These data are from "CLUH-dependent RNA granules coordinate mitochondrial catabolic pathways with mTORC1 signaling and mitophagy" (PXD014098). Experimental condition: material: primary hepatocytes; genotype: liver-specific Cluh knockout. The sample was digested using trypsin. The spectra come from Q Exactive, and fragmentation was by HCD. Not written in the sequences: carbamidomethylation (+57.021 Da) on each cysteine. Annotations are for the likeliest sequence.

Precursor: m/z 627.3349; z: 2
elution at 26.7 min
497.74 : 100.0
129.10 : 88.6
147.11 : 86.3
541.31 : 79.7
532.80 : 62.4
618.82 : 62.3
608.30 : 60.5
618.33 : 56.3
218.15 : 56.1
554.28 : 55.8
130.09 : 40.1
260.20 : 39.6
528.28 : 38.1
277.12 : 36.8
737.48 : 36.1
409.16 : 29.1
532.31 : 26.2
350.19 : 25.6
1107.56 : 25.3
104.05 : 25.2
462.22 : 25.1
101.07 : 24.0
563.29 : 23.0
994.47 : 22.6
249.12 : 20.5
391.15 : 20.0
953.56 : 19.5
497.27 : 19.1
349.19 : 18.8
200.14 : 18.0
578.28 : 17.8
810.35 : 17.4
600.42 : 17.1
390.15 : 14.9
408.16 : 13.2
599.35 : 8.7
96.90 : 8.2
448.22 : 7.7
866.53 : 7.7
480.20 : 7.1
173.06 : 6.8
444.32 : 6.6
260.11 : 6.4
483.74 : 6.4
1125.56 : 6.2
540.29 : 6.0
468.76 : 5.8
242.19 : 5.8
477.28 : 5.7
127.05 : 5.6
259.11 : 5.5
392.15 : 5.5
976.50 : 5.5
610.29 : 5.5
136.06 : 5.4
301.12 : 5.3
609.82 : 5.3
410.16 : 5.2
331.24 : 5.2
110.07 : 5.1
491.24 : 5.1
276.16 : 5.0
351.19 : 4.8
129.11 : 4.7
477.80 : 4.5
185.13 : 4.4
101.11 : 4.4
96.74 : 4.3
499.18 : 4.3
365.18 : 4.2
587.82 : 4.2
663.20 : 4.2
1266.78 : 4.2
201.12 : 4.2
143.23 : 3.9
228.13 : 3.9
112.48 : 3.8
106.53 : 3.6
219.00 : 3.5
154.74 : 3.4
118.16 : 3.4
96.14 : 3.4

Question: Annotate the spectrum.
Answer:
147.11 y1 +K
260.20 y2 +L
331.24 y3 +A
444.32 y4 +L
600.42 y5 +R
737.48 y6 +H
866.53 y7 +E
953.56 y8 +S
477.28 y8++
541.31 y9++ +Q
173.06 b2 +GD
301.12 b3 +Q
810.35 b7
462.22 b8++ +L
994.47 b9 +A
497.74 b9++
1107.56 b10 +L
554.28 b10++
129.10 y1-H2O
130.09 y1-NH3
242.19 y2-H2O
468.76 y8-NH3++
532.31 y9-H2O++
532.80 y9-NH3++
499.18 b5-H2O
618.33 prec-H2O++
618.82 prec-NH3++
185.13 int LA
101.07 Q immonium
101.11 K immonium
110.07 H immonium

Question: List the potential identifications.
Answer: GDQSEHRLALK
Assignment confidence: 99%
Lower-ranked matches: nothing close

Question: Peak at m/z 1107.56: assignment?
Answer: m/z 1107.56 corresponds to b10, i.e. the first 10 residues (GDQSEHRLAL), charge 1+.

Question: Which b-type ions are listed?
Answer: b2, b3, b7, b8, b9 and b10.

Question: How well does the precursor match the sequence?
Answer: The computed m/z is 627.3335; the error is therefore +2.3 ppm.

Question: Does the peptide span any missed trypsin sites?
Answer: Yes; the enzyme missed 1, after R7.